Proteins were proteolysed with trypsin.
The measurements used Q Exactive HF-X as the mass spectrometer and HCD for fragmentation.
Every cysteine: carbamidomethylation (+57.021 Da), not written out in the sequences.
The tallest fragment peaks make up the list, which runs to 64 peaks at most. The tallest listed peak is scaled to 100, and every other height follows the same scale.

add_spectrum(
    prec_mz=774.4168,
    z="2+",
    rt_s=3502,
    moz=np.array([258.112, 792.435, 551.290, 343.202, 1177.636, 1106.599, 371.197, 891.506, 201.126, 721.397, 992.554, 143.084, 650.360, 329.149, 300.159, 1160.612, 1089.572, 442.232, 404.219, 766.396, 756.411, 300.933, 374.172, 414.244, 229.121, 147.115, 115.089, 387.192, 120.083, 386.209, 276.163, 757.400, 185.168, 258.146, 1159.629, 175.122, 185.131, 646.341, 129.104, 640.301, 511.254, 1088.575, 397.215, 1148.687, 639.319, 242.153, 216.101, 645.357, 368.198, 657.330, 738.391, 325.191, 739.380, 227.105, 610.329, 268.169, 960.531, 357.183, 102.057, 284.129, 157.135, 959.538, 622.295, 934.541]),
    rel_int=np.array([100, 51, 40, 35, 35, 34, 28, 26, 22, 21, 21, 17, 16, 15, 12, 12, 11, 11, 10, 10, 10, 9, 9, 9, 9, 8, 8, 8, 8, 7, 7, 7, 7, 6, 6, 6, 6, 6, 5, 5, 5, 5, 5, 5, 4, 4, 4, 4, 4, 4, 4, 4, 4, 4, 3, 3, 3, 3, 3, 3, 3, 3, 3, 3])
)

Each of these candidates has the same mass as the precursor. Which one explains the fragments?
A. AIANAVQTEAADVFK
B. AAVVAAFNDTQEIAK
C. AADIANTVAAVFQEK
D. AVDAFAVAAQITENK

Answer: C

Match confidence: 0.99
Annotation: 102.06 = immonium E, 115.09 = a2, 120.08 = immonium F, 129.10 = y1-H2O, 143.08 = b2, 147.12 = y1, 157.14 = IA-CO internal, 185.13 = IA internal, 201.13 = TV internal, 216.10 = NT internal, 229.12 = DI internal, 242.15 = VAA internal, 258.11 = b3, 258.15 = y2-H2O, 300.16 = ADI internal, 343.20 = a4, 371.20 = b4, 386.21 = y3-H2O, 387.19 = y3-NH3, 404.22 = y3, 442.23 = b5, 551.29 = y4, 639.32 = b7-H2O, 640.30 = b7-NH3, 650.36 = y5, 657.33 = b7, 721.40 = y6, 738.39 = b8-H2O, 792.44 = y7, 891.51 = y8, 992.55 = y9, 1089.57 = y10-NH3, 1106.60 = y10, 1159.63 = y11-H2O, 1160.61 = y11-NH3, 1177.64 = y11